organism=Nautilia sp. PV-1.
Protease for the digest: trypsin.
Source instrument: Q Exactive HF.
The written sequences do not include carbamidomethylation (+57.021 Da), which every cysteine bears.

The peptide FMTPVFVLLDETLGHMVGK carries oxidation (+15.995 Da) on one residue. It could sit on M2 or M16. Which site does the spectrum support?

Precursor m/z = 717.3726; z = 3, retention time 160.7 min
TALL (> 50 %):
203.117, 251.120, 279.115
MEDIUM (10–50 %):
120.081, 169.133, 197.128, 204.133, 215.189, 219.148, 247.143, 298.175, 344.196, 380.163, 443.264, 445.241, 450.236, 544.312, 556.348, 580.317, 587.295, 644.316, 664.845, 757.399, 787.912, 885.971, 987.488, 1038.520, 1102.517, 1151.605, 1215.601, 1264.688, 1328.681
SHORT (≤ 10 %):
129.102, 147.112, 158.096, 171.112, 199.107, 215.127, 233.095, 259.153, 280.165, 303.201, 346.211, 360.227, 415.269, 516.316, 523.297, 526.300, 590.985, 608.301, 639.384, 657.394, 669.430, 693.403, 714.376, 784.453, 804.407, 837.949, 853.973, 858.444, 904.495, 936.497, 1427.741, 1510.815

FMTPVFVLLDETLGHM[+15.9949]VGK, with M16 as the site. The signal assigned to b2 at 279.115, y10 at 1102.517 and y11 at 1215.601 is compatible with M16 and not with M2.

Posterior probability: 99%
Explained peaks:
m/z 120.081: imm. F
m/z 129.102: y1-H2O
m/z 147.112: y1
m/z 169.133: internal PV-CO
m/z 171.112: internal LG
m/z 197.128: internal PV
m/z 199.107: internal TP
m/z 204.133: y2
m/z 219.148: internal VF-CO
m/z 233.095: internal MT
m/z 247.143: internal VF
m/z 251.120: a2
m/z 279.115: b2
m/z 280.165: internal TPV-H2O
m/z 298.175: internal TPV
m/z 303.201: y3
m/z 344.196: internal PVF
m/z 346.211: internal VFV
m/z 360.227: internal FVL
m/z 380.163: b3
m/z 443.264: internal PVFV
m/z 445.241: internal TPVF
m/z 450.236: y4
m/z 523.297: y5-CH4SO
m/z 556.348: internal PVFVL
m/z 580.317: y6-CH4SO
m/z 587.295: y5
m/z 590.985: y16+++
m/z 608.301: y11++
m/z 644.316: y6
m/z 664.845: y12++
m/z 669.430: internal PVFVLL
m/z 693.403: y7-CH4SO
m/z 714.376: y13++
m/z 757.399: y7
m/z 787.912: y14++
m/z 804.407: b7-H2O
m/z 853.973: y16-CH4SO++
m/z 858.444: y8
m/z 885.971: y16++
m/z 904.495: y17-CH4SO++
m/z 936.497: y17++
m/z 987.488: y9
m/z 1038.520: y10-CH4SO
m/z 1102.517: y10
m/z 1151.605: y11-CH4SO
m/z 1215.601: y11
m/z 1264.688: y12-CH4SO
m/z 1328.681: y12
m/z 1427.741: y13
m/z 1510.815: y14-CH4SO